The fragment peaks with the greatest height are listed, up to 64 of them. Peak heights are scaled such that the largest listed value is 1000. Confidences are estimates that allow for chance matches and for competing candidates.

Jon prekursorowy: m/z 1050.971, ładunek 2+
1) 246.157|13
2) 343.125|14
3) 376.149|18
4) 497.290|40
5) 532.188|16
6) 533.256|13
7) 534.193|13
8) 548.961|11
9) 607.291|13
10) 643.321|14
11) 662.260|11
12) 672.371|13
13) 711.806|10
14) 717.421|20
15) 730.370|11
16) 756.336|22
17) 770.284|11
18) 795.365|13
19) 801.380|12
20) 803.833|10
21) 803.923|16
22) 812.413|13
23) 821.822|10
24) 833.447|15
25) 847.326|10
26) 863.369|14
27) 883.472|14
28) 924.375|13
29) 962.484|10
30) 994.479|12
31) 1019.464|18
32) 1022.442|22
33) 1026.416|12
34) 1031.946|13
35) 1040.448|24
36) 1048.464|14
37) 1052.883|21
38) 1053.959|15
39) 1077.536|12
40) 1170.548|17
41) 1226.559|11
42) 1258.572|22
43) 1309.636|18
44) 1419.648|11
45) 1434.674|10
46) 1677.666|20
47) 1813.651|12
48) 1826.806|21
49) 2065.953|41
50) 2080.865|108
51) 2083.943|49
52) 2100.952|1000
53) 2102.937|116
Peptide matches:
1. IM[Oxidation]DSSQNAYNEDTSALVAR (90%)
Modifications: oxidation on M2; Cleavages seen: 6 of 18; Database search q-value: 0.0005; Protein match: DNA replication complex GINS protein PSF3 (GINS3, Q9BRX5); Position in protein: 149-167; Observed mass: 2099.927 Da; Residues the ladder does not order: I1-D3, S4-N7, N10-D12, T13-V17, A18-R19
Peak labels: 246.157 (y2), 717.421 (y7), 1309.636 (y12), 376.149 (b3), 863.369 (b8), 1026.416 (b9), 2100.952 (precursor)

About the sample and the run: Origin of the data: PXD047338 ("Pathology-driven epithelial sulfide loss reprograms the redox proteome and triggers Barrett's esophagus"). This one is from Homo sapiens. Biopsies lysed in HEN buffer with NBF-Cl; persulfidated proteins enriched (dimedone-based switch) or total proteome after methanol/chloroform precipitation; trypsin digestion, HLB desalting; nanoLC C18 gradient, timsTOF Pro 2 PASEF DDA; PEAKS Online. Experimental condition: material: esophageal biopsy. For digestion, trypsin was used. For these measurements the instrument was timsTOF Pro 2.